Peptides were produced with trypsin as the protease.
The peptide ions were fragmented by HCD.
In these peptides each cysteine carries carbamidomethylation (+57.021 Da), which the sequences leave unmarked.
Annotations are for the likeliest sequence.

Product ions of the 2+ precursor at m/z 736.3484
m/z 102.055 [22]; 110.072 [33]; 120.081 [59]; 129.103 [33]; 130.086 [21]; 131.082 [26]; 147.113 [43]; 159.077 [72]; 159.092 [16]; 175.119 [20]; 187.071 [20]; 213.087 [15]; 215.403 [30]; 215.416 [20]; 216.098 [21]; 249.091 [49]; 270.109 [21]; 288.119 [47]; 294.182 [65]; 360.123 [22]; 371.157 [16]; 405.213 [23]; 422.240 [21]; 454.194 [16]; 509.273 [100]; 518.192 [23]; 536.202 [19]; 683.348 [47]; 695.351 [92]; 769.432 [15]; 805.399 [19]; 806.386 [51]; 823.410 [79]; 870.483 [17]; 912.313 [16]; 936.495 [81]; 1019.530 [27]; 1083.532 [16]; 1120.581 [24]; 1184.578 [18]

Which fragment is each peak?
147.113 = y1 | 294.182 = y2 | 422.240 = y3 | 509.273 = y4 | 695.351 = y5 | 823.410 = y6 | 936.495 = y7 | 1083.532 = y8 | 1184.578 = y9 | 159.077 = b2 | 288.119 = b3 | 536.202 = b5 | 129.103 = y1-H2O | 130.086 = y1-NH3 | 405.213 = y3-NH3 | 805.399 = y6-H2O | 806.386 = y6-NH3 | 1019.530 = y8-CH4SO | 1120.581 = y9-CH4SO | 270.109 = b3-H2O | 371.157 = b4-H2O | 518.192 = b5-H2O | 131.082 = a2 | 187.071 = int GE | 216.098 = int SQ | 249.091 = int TM(ox) | 102.055 = Imm-E | 120.081 = Imm-F | 159.092 = Imm-W

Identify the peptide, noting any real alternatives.
TGETM(ox)IQWSQFK
Reliability: 99%
Other contenders: none close

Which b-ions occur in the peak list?
b2, b3 and b5.